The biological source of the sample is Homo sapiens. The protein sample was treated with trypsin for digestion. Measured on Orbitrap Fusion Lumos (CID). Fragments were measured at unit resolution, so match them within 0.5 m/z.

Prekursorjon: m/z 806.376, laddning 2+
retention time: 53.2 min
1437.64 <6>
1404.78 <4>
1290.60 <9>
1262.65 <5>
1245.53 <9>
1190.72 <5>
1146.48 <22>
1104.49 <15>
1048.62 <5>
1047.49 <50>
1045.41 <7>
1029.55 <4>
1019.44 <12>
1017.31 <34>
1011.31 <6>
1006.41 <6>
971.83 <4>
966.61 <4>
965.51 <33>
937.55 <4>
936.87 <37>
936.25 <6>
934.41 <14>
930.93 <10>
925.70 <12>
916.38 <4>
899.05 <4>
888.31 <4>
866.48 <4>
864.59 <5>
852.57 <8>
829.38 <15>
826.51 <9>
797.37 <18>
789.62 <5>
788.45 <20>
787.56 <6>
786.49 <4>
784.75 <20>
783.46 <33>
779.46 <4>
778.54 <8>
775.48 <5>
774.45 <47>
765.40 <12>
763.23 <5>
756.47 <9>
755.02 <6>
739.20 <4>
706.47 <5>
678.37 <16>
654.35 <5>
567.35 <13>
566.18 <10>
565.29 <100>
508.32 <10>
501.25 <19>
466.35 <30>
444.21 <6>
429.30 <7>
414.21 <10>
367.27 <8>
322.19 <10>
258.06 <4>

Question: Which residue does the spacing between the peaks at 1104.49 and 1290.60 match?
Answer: Gap: 186.11 | Match: tryptophan (W) | Residue mass: 186.08

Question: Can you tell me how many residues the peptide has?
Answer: Residue count: 11.

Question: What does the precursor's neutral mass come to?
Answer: M = (m/z − 1.00728) × 2 = 1610.737 Da.

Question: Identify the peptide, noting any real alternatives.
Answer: [+229.1629]-HVTSEC[+47.9847]LGWM[+15.9949]R
Est. probability: 0.90

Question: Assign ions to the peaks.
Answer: 322.19 = y2; 508.32 = y3; 565.29 = y4; 678.37 = y5; 829.38 = y6; 1045.41 = y8; 1146.48 = y9; 1245.53 = y10; 367.27 = b1; 466.35 = b2; 567.35 = b3; 654.35 = b4; 783.46 = b5; 934.41 = b6; 1047.49 = b7; 1104.49 = b8; 1290.60 = b9; 1437.64 = b10; 765.40 = b5-H2O; 916.38 = b6-H2O; 1029.55 = b7-H2O; 1262.65 = a9; 797.37 = precursor-H2O++; 566.18 = y4 isotope; 1048.62 = b7 isotope

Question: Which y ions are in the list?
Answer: y2, y3, y4, y5, y6, y8, y9 and y10.

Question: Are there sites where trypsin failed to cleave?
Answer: No site was missed.

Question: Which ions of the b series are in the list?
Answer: b1, b2, b3, b4, b5, b6, b7, b8, b9 and b10.